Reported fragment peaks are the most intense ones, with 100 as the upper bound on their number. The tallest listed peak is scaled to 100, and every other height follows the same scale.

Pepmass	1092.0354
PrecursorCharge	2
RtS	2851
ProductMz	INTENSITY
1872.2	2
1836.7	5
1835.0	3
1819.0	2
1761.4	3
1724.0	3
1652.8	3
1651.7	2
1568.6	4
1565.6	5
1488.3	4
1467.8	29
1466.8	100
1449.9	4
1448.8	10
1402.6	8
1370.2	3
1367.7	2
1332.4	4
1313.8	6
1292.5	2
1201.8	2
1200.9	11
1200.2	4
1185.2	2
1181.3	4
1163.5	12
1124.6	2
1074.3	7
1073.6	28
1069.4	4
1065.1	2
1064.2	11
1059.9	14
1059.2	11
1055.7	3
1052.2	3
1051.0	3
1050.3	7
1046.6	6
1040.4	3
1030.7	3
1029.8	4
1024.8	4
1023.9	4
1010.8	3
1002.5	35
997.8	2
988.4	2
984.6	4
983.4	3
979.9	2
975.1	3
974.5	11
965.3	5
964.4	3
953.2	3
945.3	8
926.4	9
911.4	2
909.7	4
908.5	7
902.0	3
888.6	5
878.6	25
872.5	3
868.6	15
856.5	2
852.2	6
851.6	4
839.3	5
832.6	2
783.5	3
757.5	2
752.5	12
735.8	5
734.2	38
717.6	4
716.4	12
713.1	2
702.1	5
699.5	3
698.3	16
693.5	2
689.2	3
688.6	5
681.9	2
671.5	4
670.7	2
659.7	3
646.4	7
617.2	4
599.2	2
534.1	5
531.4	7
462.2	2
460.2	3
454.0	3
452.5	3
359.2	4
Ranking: {"EPDSYDYIVVGGGTAGAALATR": 0.90}
Mods: none
Molecular formula: C95H147N25O34
Matched intensity: 14%
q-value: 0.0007
Precursor neutral mass: 2182.056 Da
Cleavage: one end was not made by the enzyme
Residues whose order the peaks leave open: E1-Y7, G13-A17, L19-R22
Peaks accounted for:
* 460.2 = y4+
* 531.4 = y5+
* 888.6 = y10+
* 1002.5 = y12+
* 1200.9 = y14+
* 1313.8 = y15+
* 983.4 = b8+
* 984.6 = y12-H2O+
* 689.2 = b6-H2O+
* 965.3 = b8-H2O+
* 1163.5 = b10-H2O+
* 1819.0 = b19-H2O+
* 1201.8 = y14+ 13C

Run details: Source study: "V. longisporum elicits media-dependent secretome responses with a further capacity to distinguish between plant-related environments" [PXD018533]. Species sampled: Verticillium longisporum. The sample: strain: Vl43; material: culture supernatant (exoproteome); medium: simulated xylem medium; time: 4 days in test medium after 4 days pre-culture. Proteins were proteolysed with trypsin. Measured on LTQ Orbitrap Velos (CID). Fragment masses are of low resolution, good to about 0.5 m/z.